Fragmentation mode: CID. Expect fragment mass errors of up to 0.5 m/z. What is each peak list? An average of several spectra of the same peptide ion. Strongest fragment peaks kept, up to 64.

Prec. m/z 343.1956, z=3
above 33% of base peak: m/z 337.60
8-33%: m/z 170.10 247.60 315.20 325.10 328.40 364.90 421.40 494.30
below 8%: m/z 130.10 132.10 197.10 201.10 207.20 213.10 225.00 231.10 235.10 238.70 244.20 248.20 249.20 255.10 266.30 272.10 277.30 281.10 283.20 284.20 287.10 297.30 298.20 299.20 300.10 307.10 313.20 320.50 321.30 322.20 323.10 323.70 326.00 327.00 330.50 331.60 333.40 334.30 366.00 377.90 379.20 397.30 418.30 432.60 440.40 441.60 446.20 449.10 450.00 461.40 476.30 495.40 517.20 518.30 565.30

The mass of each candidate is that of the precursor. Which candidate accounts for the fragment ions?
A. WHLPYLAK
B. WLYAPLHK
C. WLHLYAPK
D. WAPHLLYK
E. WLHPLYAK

It is B, WLYAPLHK. How many b and y ions match? 6 for A, 10 for B, 6 for C, 3 for D and 7 for E.

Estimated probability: 99%
Peaks accounted for: y4(2+) 247.60, a2 272.10, b2 300.10, parent-H2O(3+) 337.60, y6(2+) 364.90, y3 397.30, y7(2+) 421.40, y4 494.30, y4 13C 495.40, y5 565.30